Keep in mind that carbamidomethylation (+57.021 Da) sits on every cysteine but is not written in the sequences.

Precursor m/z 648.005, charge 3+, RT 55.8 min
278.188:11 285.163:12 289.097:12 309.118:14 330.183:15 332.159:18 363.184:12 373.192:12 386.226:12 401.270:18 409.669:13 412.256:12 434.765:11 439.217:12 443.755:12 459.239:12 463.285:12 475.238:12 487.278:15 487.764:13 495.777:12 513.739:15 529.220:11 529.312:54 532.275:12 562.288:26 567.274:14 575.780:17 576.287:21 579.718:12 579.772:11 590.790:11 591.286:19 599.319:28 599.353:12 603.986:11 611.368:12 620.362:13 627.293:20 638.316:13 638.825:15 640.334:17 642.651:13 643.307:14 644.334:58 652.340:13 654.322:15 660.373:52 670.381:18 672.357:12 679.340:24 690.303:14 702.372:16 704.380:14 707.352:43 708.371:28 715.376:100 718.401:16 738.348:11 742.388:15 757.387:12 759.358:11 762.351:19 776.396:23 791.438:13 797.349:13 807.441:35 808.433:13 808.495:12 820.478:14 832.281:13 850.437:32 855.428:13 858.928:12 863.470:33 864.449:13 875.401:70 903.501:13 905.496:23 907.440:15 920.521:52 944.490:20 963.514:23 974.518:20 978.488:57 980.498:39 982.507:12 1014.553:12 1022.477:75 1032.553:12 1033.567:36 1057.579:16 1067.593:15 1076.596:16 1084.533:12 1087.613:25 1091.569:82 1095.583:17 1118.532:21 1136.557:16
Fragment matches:
mz,ion
529.312,y4
644.334,y5
715.376,y6
875.401,y7
1022.477,y8
858.928,y14++
907.440,y15++
660.373,b6
807.441,b7
920.521,b8
1067.593,b9
707.352,b12++
1118.532,y9-NH3
903.501,b8-NH3
532.275,PLSAY internal
Assignment: KPLSAYFLFCADERPK
Posterior probability: 0.99
Other candidates: n/a
Modified residues: only the fixed ones; Monoisotopic mass: 1940.9819 Da; Bonds covered: 9 of 15; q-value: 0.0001; Precursor neutral mass: 1940.993 Da

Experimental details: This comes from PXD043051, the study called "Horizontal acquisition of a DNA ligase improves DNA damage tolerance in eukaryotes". Sample: Adineta vaga. Sample conditions: material: whole animal soluble protein extract. Peptides were produced with trypsin as the protease. The measurements were made on timsTOF Pro.